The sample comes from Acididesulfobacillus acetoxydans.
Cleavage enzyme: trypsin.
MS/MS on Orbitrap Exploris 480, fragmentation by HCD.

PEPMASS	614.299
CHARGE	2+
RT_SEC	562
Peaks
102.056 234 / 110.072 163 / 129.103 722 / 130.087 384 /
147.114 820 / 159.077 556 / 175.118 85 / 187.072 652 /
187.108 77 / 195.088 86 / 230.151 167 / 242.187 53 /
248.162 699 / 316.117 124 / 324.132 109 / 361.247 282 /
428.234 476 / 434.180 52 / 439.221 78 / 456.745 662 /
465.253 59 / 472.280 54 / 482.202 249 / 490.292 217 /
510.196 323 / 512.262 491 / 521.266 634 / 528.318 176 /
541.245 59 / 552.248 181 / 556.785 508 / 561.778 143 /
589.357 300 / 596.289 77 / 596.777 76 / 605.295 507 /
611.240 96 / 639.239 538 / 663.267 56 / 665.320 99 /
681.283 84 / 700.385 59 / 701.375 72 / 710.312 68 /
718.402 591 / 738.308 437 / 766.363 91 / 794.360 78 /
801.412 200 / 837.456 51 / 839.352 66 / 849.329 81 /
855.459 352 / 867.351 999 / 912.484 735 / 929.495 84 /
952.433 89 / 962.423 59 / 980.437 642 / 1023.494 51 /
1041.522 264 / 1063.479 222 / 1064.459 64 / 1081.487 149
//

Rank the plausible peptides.
DAEGHEVELTK
Match confidence: very strong

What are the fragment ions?
867.35 is b8 | 147.11 is y1 | 912.48 is y8 | 129.10 is y1-H2O | 248.16 is y2 | 456.75 is y8(2+) | 187.07 is b2 | 980.44 is b9 | 521.27 is y9(2+) | 718.40 is y6 | 159.08 is a2 | 639.24 is b6 | 556.79 is y10(2+) | 605.30 is p-H2O(2+) | 512.26 is y9-H2O(2+) | 428.23 is y7(2+) | 738.31 is b7 | 130.09 is y1-NH3 | 855.46 is y7 | 510.20 is b5 | 589.36 is y5 | 361.25 is y3 | 1041.52 is y9 | 482.20 is a5 | 102.06 is immonium E | 1063.48 is b10-H2O | 490.29 is y4 | 230.15 is y2-H2O | 110.07 is immonium H | 1081.49 is b10 | 316.12 is b3 | 324.13 is internal EGH | 195.09 is internal GH | 701.38 is y6-NH3 | 710.31 is a7 | 839.35 is a8 | 962.42 is b9-H2O | 541.25 is b10(2+) | 700.39 is y6-H2O | 472.28 is y4-H2O | 434.18 is b8(2+) | 837.46 is y7-H2O

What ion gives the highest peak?
The peak at m/z 867.351 comes from b8, that is, the first 8 residues (DAEGHEVE), charge 1+.

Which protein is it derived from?
Oligopeptidase F (DEACI_1797, A0A8S0WN92), residues 189 to 199.